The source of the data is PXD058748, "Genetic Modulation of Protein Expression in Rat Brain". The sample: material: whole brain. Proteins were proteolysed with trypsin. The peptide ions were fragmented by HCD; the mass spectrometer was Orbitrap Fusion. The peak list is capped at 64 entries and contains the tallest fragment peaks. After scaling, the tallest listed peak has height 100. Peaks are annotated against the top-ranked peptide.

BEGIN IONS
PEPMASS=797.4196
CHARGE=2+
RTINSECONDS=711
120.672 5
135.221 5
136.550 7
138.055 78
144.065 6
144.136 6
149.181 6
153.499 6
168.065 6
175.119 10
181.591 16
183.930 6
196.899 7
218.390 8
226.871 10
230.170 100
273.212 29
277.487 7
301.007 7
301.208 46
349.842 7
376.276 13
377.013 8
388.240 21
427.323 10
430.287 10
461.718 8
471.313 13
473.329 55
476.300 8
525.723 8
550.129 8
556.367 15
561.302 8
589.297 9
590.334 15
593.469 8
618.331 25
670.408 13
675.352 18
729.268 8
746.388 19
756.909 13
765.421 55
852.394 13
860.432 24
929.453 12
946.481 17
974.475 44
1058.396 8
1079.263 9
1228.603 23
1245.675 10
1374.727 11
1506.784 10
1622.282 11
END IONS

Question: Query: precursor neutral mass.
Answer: Taking the proton mass 1.00728 off the m/z and then multiplying by 2 gives 1592.825 Da.

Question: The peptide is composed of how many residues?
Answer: A total of 11 residues.

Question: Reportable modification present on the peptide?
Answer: Yes, specifically a TMT 6/10/11-plex tag on the N-terminus, oxidation on M9 and a TMT 6/10/11-plex tag on K11.

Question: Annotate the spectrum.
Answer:
y1 +K[TMT6plex]: 376.276
y2 +P: 473.329
b1 +[TMT6plex]-A: 301.208
b2 +S: 388.240
b4 +TE: 618.331
b5 +G: 675.352
b6 +A: 746.388
b7 +N: 860.432
b8 +N: 974.475
y3-CH4SO: 556.367
y4-CH4SO: 670.408
a1: 273.212
a4: 590.334
a8: 946.481
prec-CH4SO²⁺: 765.421
cleaved tag: 230.170

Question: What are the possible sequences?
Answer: [TMT6plex]-ASTEGANNM[Oxidation]PK[TMT6plex]
Probability correct: 0.99

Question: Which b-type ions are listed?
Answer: b1, b2, b4, b5, b6, b7 and b8.